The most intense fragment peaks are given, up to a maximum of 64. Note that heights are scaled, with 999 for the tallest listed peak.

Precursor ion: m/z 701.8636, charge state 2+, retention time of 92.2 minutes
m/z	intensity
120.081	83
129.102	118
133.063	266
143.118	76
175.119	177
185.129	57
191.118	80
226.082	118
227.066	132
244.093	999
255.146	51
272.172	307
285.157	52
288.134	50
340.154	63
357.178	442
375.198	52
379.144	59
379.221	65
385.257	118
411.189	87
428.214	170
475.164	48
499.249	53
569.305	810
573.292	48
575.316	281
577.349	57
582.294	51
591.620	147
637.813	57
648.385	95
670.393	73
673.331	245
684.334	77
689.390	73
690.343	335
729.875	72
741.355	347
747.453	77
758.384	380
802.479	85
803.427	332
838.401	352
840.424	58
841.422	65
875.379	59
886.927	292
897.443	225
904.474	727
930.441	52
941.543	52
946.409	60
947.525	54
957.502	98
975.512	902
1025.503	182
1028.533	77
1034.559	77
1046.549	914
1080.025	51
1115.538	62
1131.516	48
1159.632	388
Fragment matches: y1 175.119, y3 375.198, y5 575.316, y6 690.343, y7 803.427, y8 904.474, y9 975.512, y10 1046.549, y11 1159.632, b2 244.093, b3 357.178, b4 428.214, b5 499.249, b10 1028.533, y9-H2O 957.502, b2-H2O 226.082, b2-NH3 227.066, b3-NH3 340.154, b4-NH3 411.189, b6-H2O 582.294, internal LA 185.129
Peptide candidates:
* DQLAATIDSLAER (99%)
Formula: C58H99N17O23; Calculated monoisotopic mass: 1401.7100 Da; Error: +1.9 ppm; Share of listed intensity explained: 53%; Cleavages seen: 9 of 12; Protein's organism: Mycobacterium tuberculosis; Order not fixed by the main ion series: D1-Q2, S9-L10, A11-E12
Probable second peptide in the scan: AFC[+57.0215]AGADLSALGAGVGDPAEPR, 3+, precursor 701.34. Ions: y2 272.172, b3 379.144, y5 569.305, y6 684.334, y7 741.355, y8 840.424, y9 897.443, y11 1025.503

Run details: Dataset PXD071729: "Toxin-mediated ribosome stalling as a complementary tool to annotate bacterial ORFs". The sample derives from Mycobacterium tuberculosis H37Rv. Peptides were generated by digestion with trypsin. Acquisition instrument: Orbitrap Eclipse.